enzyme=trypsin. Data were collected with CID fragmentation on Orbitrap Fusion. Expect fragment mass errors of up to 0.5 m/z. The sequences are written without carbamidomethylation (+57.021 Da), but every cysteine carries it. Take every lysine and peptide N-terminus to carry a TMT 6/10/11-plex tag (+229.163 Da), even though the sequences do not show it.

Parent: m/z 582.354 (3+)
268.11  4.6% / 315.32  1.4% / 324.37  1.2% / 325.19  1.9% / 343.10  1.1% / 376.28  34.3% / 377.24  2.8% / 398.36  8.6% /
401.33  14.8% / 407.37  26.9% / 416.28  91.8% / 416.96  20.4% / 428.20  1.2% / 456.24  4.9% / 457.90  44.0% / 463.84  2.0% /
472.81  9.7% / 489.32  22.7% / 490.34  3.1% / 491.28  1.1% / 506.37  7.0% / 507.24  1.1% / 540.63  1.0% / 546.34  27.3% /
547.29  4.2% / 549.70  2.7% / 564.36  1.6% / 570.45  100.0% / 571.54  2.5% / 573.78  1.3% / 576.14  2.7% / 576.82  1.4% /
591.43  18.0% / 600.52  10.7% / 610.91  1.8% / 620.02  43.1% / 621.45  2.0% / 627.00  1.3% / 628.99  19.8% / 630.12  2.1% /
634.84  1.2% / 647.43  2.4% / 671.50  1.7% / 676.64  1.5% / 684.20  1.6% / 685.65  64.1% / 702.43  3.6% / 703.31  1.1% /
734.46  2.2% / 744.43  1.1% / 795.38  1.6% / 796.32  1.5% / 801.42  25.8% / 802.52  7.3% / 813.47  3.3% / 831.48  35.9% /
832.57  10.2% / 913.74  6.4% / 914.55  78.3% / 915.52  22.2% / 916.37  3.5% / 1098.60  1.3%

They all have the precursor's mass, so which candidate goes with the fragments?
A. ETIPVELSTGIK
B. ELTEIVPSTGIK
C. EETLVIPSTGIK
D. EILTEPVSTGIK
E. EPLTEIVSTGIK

EETLVIPSTGIK, listed as C.

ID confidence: secure, 99%
Assignments: 376.28 (y1), 377.24 (y1 13C), 401.33 (b5^2+), 407.37 (y6-H2O^2+), 416.28 (y6^2+), 457.90 (b6^2+), 472.81 (y7^2+), 489.32 (y2), 490.34 (y2 13C), 506.37 (b7^2+), 546.34 (y3), 547.29 (y3 13C), 549.70 (b8^2+), 591.43 (b9-H2O^2+), 600.52 (b9^2+), 620.02 (b10-H2O^2+), 628.99 (b10^2+), 647.43 (y4), 685.65 (b11^2+), 702.43 (b4), 703.31 (b4 13C), 734.46 (y5), 801.42 (b5), 802.52 (b5 13C), 813.47 (y6-H2O), 831.48 (y6), 832.57 (y6 13C), 914.55 (b6), 915.52 (b6 13C), 1098.60 (b8)